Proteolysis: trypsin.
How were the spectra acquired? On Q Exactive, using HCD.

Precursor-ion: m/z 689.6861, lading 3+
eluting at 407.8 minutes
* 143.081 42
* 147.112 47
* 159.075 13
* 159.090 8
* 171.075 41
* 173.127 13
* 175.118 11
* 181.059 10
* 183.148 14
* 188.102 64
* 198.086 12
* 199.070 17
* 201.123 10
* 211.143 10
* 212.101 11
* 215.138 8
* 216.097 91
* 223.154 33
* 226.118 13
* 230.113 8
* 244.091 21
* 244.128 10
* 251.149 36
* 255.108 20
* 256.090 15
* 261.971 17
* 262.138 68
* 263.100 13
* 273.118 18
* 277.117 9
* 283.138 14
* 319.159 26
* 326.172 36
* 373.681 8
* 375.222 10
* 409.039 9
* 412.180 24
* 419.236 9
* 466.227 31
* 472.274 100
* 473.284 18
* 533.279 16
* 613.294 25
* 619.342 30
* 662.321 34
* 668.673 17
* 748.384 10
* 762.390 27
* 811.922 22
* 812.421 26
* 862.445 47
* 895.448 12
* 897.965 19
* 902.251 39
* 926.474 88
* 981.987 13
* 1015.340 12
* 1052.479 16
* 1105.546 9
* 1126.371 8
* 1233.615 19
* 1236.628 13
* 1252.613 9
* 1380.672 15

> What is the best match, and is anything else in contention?
1. NTGATVMRPLMFEFPLDK, 99%

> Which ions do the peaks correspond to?
y4+ = 472.274 | b2+ = 216.097 | y16++ = 926.474 | y2+ = 262.138 | a2+ = 188.102 | y1+ = 147.112 | y14++ = 862.445 | int PLD = 326.172 | y5+ = 619.342 | y12++ = 762.390 | y13++ M+1 = 812.421 | y13++ = 811.922 | b3-H2O+ = 255.108 | y15++ = 897.965 | b3+ = 273.118 | b2-NH3+ = 199.070 | b3-NH3+ = 256.090 | int PL-CO = 183.148 | int TV-CO = 173.127 | y10+ = 1236.628 | int TG = 159.075 | y7+ = 895.448 | b2-H2O+ = 198.086 | int TGA-H2O = 212.101 | int PL = 211.143 | int TV = 201.123 | y3+ = 375.222 | y2-H2O+ = 244.128 | y6+ = 748.384 | int FE = 277.117 | int TGA = 230.113

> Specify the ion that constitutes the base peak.
The ion y4+ gives the peak at m/z 472.274; it corresponds to the last 4 residues (PLDK), charge 1+.

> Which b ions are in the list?
b2 and b3.

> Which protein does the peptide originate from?
Maltase (TRIADDRAFT_26932, B3RZE9, Trichoplax adhaerens), residues 710 to 727.

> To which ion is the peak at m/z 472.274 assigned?
m/z 472.274 represents y4+, namely the last 4 residues (PLDK), charge 1+.